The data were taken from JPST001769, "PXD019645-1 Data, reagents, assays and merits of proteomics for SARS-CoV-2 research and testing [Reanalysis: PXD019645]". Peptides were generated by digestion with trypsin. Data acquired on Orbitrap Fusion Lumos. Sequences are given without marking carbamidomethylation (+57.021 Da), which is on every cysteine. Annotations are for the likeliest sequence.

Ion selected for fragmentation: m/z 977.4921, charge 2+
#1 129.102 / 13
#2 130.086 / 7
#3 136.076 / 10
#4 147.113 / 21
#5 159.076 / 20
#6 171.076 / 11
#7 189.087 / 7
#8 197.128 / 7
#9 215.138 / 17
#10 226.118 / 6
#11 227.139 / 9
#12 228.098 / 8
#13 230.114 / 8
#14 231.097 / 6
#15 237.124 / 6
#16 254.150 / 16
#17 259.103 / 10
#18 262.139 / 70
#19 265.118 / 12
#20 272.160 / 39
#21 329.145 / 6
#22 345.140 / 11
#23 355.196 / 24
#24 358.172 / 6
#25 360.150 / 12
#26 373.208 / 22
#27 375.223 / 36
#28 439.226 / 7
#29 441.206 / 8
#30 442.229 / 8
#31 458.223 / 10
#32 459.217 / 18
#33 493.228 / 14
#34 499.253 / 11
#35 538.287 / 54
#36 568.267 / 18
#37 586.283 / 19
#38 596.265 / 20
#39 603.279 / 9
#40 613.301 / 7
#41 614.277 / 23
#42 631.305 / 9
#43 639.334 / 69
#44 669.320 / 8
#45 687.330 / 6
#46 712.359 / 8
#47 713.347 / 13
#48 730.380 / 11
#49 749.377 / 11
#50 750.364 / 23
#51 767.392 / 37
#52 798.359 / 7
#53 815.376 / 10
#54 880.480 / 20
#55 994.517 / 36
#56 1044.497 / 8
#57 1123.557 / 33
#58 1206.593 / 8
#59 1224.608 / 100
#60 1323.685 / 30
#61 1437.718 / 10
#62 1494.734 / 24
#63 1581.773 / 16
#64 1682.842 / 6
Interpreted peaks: 147.113 is y1+ +K | 262.139 is y2+ +D | 375.223 is y3+ +I | 538.287 is y4+ +Y | 639.334 is y5+ +T | 767.392 is y6+ +Q | 880.480 is y7+ +L | 994.517 is y8+ +N | 1123.557 is y9+ +E | 1224.608 is y10+ +T | 1323.685 is y11+ +V | 1437.718 is y12+ +N | 1494.734 is y13+ +G | 1581.773 is y14+ +S | 159.076 is b2+ +TG | 272.160 is b3+ +L | 373.208 is b4+ +T | 631.305 is b7+ +SGN | 129.102 is y1-H2O+ | 130.086 is y1-NH3+ | 749.377 is y6-H2O+ | 750.364 is y6-NH3+ | 1206.593 is y10-H2O+ | 254.150 is b3-H2O+ | 355.196 is b4-H2O+ | 442.229 is b5-H2O+ | 499.253 is b6-H2O+ | 614.277 is b7-NH3+ | 712.359 is b8-H2O+ | 713.347 is b8-NH3+ | 171.076 is TS-H2O internal | 189.087 is TS internal | 197.128 is LT-H2O internal | 215.138 is LT internal | 230.114 is QT internal | 231.097 is TE internal | 237.124 is TY-CO internal | 259.103 is SGN internal | 265.118 is TY internal | 345.140 is TEN internal | 358.172 is SGNV internal | 360.150 is TSGN internal | 458.223 is TENL internal | 493.228 is TYID internal | 136.076 is immonium Y
Proposed peptide: TGLTSGNVTENLQTYIDK - 99%
PTMs: none; Monoisotopic mass: 1952.9691 Da; Share of listed intensity explained: 83%; Observed mass: 1952.970 Da